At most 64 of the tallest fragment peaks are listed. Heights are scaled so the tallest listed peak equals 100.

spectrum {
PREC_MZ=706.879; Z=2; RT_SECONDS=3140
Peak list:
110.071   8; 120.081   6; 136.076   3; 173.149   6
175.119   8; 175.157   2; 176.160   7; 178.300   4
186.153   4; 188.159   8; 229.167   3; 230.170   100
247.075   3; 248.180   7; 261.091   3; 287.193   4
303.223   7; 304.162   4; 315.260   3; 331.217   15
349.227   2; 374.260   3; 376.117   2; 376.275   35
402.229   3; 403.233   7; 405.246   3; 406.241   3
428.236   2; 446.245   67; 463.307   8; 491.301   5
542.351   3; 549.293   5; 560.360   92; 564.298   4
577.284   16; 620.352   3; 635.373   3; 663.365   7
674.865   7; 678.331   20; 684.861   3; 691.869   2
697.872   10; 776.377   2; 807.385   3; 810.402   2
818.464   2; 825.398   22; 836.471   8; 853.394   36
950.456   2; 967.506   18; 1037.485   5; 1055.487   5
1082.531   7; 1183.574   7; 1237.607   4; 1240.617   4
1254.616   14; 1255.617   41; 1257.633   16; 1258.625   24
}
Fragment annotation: y1 +K[+229.1629] = 376.275, y2 +S = 463.307, y3 +P = 560.360, y5 +EF = 836.471, y6 +M = 967.506, y7 +D = 1082.531, b1 +[+229.1629]-T = 331.217, b2 +D = 446.245, b3 +M = 577.284, b5 +EF = 853.394, b6 +P = 950.456, b7 +S = 1037.485, y3-H2O = 542.351, y5-H2O = 818.464, b2-H2O = 428.236, a1 = 303.223, a3 = 549.293, a5 = 825.398, precursor-H2O^2 = 697.872, internal DM = 247.075, internal ME = 261.091, internal DME = 376.117, immonium F = 120.081, cleaved tag = 230.170
Top hit: [+229.1629]-TDMEFPSK[+229.1629]
Match confidence: 99%
Mods: a TMT 6/10/11-plex tag on the N-terminus and a TMT 6/10/11-plex tag on K8
Chemical formula: C57[13C]8H103N11[15N]2O19S
Theoretical neutral mass: 1411.7423 Da
Intensity explained: 64%
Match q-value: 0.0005
Organism: Mus musculus
Order not shown by the fragments: E4-F5

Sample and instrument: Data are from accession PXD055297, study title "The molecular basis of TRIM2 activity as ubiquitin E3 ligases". The study covers Homo sapiens and Mus musculus. Lysis, reduction/alkylation, SP3 trypsin digestion, TMT isobaric labelling, pooling, offline high pH reversed-phase fractionation; nanoLC C18 with DDA on Orbitrap Fusion Lumos, positive mode. Recorded for this sample: method: TMT isobaric labelling, high pH reversed-phase fractionation, nanoLC-MS/MS DDA; fraction: fraction 11. Protein digestion was performed with trypsin. The spectra were recorded with HCD fragmentation.